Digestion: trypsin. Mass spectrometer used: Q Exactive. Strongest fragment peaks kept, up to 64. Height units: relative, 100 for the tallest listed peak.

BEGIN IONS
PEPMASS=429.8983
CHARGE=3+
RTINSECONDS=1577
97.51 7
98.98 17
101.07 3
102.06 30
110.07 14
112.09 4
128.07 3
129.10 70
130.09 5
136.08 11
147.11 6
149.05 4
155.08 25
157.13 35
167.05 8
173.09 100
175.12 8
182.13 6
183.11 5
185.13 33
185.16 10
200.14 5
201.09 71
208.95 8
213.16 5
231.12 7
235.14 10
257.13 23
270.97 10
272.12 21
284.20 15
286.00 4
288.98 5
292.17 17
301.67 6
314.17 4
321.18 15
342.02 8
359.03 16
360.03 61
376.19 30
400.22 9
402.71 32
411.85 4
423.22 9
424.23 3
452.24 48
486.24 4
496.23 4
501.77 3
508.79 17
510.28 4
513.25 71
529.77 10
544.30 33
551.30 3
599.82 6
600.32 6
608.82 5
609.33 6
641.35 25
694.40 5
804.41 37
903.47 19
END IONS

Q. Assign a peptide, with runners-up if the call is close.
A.
1. AEAIVYKHGSGR - 99%

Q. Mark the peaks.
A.
* 175.12 = y1
* 376.19 = y4
* 513.25 = y5
* 257.13 = y5^2
* 641.35 = y6
* 321.18 = y6^2
* 804.41 = y7
* 402.71 = y7^2
* 903.47 = y8
* 452.24 = y8^2
* 508.79 = y9^2
* 544.30 = y10^2
* 608.82 = y11^2
* 201.09 = b2
* 272.12 = b3
* 496.23 = y5-NH3
* 599.82 = y11-H2O^2
* 173.09 = a2
* 157.13 = int(AI-CO)
* 185.13 = int(AI)
* 185.16 = int(IV-CO)
* 213.16 = int(IV)
* 284.20 = int(AIV)
* 292.17 = int(YK)
* 314.17 = int(EAI)
* 486.24 = int(YKHG)
* 102.06 = immonium E
* 110.07 = immonium H
* 112.09 = immonium R-NH3
* 136.08 = immonium Y
* 600.32 = y11-H2O^2 M+1
* 609.33 = y11^2 M+1

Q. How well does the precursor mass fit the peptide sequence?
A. Against the calculated m/z of 429.8983, the error is 0.0 ppm.

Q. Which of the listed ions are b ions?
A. b2 and b3.

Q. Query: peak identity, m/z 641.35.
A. The peak at m/z 641.35 is assigned to y6, which represents the last 6 residues (KHGSGR), charge 1+.